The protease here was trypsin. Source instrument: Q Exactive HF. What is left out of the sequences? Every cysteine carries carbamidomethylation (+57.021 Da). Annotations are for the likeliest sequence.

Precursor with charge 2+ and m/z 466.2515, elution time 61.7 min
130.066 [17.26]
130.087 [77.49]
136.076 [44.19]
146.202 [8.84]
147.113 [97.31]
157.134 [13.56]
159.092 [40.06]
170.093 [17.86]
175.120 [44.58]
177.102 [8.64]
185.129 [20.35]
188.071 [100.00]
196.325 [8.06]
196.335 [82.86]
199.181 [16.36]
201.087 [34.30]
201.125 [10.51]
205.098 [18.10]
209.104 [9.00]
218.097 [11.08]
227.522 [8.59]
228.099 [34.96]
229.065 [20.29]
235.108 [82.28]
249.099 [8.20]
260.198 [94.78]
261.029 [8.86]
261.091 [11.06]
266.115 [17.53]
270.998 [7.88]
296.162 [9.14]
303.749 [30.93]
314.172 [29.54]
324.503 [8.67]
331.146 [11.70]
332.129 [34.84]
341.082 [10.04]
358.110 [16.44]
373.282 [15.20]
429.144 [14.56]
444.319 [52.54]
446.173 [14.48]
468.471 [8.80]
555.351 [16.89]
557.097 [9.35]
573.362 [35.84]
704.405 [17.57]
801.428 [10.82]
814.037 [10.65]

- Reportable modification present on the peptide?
  Reportable modification: yes; acetylation on the N-terminus.

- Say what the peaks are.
  y1 +K at 147.11, y2 +L at 260.20, y3 +L at 373.28, y4 +A at 444.32, y5 +E at 573.36, y6 +M at 704.41, b2 +[Acetyl]-AN at 228.10, y1-NH3 at 130.09, y5-H2O at 555.35, a3 at 331.15, EAL-H2O internal at 296.16, EAL internal at 314.17, MEA internal at 332.13, NMEA internal at 446.17

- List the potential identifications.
  1. [Acetyl]-ANMEALLK: 99%

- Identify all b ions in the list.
  b2.

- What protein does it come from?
  protein-ribulosamine 3-kinase (FN3KRP, F7BHX5), residues 2 to 9.

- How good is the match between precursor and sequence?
  Since the calculated m/z is 466.2495, the error works out to +4.3 ppm.